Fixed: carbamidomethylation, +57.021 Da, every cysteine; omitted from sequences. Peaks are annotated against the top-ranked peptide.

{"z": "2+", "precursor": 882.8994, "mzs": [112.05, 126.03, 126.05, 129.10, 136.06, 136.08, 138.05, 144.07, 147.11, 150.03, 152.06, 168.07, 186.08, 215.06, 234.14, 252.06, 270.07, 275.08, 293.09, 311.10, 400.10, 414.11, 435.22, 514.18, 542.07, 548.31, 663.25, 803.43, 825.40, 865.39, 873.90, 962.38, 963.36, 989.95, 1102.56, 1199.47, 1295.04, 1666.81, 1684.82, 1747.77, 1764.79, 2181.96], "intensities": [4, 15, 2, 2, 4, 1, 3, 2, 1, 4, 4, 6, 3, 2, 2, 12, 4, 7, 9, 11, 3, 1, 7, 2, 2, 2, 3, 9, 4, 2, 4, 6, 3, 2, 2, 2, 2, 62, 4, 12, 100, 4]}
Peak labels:
- precursor, 1764.79
- y(8), 803.43
- y(4), 435.22
- b(8), 962.38
- precursor-H2O^2, 873.90
- b(5), 663.25
- y(2), 234.14
- y(1)-H2O, 129.10
- y(11), 1102.56
- y(5), 548.31
- y(1), 147.11
Match: [Gln->pyro-Glu]-QRS[Phospho]VEGNQPASISNSK
Confidence: fairly high
Modified residues: cyclisation to pyroglutamate on the N-terminus and phosphorylation on S3
Matched intensity: 41%
Cleavages seen: 6 of 15
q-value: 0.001
Order not shown by the fragments: Q1-E5, G6-Q8, P9-S11, S13-N14

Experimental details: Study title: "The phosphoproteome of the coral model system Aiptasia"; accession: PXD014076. The sample derives from Exaiptasia diaphana. Recorded for this sample: material: whole anemones; extract: TiO2 phosphopeptide enrichment after high pH fractionation. Protease for the digest: trypsin. Charge deconvolution was applied to those fragments whose charge was readable.